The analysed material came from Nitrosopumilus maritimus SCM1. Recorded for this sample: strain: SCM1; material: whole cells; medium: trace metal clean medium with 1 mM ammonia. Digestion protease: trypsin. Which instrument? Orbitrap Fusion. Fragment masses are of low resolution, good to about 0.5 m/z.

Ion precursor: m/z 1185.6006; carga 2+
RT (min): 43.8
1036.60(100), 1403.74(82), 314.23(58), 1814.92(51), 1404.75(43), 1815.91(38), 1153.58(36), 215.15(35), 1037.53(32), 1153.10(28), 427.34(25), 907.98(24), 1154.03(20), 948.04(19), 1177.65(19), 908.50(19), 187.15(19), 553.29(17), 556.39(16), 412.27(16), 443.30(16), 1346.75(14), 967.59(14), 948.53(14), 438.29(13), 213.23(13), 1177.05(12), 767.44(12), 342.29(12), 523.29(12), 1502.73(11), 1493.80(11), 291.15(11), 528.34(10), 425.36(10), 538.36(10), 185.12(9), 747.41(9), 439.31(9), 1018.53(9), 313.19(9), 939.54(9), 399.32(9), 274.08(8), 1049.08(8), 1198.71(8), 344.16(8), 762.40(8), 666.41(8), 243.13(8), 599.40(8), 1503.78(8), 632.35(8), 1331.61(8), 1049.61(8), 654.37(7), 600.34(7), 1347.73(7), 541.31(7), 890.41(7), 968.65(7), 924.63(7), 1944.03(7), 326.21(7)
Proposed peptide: TIVIEPTNVGYFPGDTIDFSGK
Confidence in the match: almost certain, 99%
Modifications: none | Theoretical neutral mass: 2369.1791 Da | Error: +3.2 ppm | Explained intensity: 63% | Bonds covered: 14 of 21 | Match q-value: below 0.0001 | Protein match: Uncharacterized protein (Nmar_1328, A9A2I5) | Residues: 113-134 | Organism: Nitrosopumilus maritimus | Stretches of unproven order: T1-I2, P6-N8, Y11-F12, G14-D15, S20-K22
Marked peaks:
291.15 → y(3) +SGK
438.29 → y(4) +F
553.29 → y(5) +D
666.41 → y(6) +I
767.44 → y(7) +T
939.54 → y(9) +GD
1036.60 → y(10) +P
1346.75 → y(12) +YF
1403.74 → y(13) +G
1502.73 → y(14) +V
1814.92 → y(17) +PTN
907.98 → y(17)²⁺
1944.03 → y(18) +E
215.15 → b(2) +TI
314.23 → b(3) +V
427.34 → b(4) +I
556.39 → b(5) +E
967.59 → b(9)
1018.53 → y(10)-H2O
538.36 → b(5)-H2O
399.32 → a(4)
528.34 → a(5)
187.15 → a(2) or y(2)-NH3
968.65 → b(9) iso1
1037.53 → y(10) iso1
1347.73 → y(12) iso1
1404.75 → y(13) iso1
1503.78 → y(14) iso1
1815.91 → y(17) iso1